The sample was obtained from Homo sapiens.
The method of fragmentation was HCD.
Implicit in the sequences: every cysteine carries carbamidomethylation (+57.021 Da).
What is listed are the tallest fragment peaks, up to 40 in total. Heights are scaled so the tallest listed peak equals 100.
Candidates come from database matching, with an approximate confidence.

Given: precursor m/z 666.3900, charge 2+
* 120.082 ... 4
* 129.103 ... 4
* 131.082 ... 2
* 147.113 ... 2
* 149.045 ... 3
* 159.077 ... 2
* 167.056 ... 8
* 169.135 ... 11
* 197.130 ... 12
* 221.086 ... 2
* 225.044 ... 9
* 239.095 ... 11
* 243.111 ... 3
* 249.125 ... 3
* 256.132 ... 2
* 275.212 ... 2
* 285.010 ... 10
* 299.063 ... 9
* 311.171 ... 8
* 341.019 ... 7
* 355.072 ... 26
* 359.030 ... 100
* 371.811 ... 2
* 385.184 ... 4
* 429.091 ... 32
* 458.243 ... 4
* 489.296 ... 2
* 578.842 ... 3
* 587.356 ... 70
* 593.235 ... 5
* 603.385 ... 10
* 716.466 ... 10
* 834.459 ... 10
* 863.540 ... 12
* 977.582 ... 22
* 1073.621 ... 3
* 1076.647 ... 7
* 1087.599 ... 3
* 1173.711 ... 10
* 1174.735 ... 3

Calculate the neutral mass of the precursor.
A neutral mass of 1330.765 Da follows from (m/z − 1.00728) × 2.

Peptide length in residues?
The peptide has 13 residues.

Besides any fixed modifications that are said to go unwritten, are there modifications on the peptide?
No, none to report.

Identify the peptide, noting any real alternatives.
SAPVNFISAGLKK
ID confidence: high

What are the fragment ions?
120.082 imm F | 129.103 y1-H2O | 131.082 a2 | 147.113 y1 | 159.077 b2 | 256.132 b3 | 275.212 y2 | 311.171 int(PVN) | 458.243 int(PVNF) | 489.296 y9++ | 578.842 y11-NH3++ | 587.356 y11++ | 603.385 y6 | 716.466 y7 | 863.540 y8 | 977.582 y9 | 1076.647 y10 | 1173.711 y11

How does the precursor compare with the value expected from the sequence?
By calculation the m/z is 666.3877, which means an error of +3.4 ppm.

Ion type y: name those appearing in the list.
y1, y2, y6, y7, y8, y9, y10 and y11.